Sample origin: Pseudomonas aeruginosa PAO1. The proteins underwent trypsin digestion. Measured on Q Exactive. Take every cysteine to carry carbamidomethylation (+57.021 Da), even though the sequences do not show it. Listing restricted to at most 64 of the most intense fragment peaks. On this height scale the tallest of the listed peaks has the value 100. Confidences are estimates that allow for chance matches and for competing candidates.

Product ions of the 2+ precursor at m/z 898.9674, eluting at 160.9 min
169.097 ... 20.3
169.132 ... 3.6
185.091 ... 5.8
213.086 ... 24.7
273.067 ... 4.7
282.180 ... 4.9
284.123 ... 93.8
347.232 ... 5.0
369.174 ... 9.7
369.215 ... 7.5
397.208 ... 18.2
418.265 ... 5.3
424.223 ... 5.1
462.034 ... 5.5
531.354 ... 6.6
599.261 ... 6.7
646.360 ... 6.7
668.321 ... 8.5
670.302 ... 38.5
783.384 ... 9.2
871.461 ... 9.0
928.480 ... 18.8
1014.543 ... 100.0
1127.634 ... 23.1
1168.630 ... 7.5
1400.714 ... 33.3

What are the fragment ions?
169.10: int(PA); 185.09: a2; 213.09: b2; 282.18: int(PAL); 284.12: b3; 347.23: y3; 369.17: int(PAAE); 369.22: a4; 397.21: b4; 418.27: y4; 531.35: y5; 599.26: b6; 670.30: b7; 783.38: b8; 1014.54: y10; 1127.63: y11; 1400.71: y14

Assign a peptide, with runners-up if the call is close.
DPALSDALPAAEDIASIK
Certainty: 99%

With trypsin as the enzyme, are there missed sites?
No, none.

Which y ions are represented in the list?
y3, y4, y5, y10, y11 and y14.

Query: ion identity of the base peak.
The ion y10 accounts for m/z 1014.543: the last 10 residues (PAAEDIASIK), charge 1+.